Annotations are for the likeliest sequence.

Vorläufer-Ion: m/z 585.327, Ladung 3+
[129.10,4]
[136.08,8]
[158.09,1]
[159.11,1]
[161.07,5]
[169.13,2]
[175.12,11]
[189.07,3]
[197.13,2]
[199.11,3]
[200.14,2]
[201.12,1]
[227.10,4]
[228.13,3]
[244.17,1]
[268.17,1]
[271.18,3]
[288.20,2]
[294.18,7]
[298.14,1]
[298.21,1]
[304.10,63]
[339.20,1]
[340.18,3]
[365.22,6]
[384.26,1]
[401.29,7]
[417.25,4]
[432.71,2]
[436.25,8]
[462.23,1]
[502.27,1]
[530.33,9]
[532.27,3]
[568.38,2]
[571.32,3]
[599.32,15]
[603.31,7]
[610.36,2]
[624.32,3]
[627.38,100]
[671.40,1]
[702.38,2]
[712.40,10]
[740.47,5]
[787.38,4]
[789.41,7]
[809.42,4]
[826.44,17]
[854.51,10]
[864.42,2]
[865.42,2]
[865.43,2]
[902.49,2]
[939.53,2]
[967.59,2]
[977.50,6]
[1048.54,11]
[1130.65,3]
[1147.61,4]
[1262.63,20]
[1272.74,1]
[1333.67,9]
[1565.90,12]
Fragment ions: 175.12: y1 +R, 288.20: y2 +I, 401.29: y3 +I, 530.33: y4 +E, 627.38: y5 +P, 740.47: y6 +I, 854.51: y7 +N, 967.59: y8 +L, 1130.65: y9 +Y, 1272.74: y11 +AA, 1565.90: y14 +PPV, 189.07: b2 +GM, 624.32: b7, 787.38: b8 +Y, 158.09: y1-NH3, 271.18: y2-NH3, 384.26: y3-NH3, 610.36: y5-NH3, 161.07: a2, 169.13: internal PV-CO, 197.13: internal PV, 199.11: internal PE-CO, 200.14: internal LN-CO, 227.10: internal PE, 228.13: internal LN, 268.17: internal PVA, 294.18: internal PPV, 339.20: internal PVAA, 340.18: internal IPE, 365.22: internal PPVA, 436.25: internal PPVAA, 462.23: internal AYLN, 502.27: internal PVAAY, 599.32: internal PPVAAY, 136.08: imm. Y
Proposed sequence: GMPPVAAYLNIPEIIR
Probability: 0.99
Mods: none
Chemical formula: C81H132N20O21S
Precursor neutral mass: 1752.959 Da
Order not shown by the fragments: G1-M2, P3-V5

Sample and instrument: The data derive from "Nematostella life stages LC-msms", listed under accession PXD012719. Material from Nematostella vectensis was analysed. Peptides were produced with trypsin as the protease. Data acquired on Q Exactive. Processing: isotope clusters collapsed and converted to charge 1; other peaks left as measured.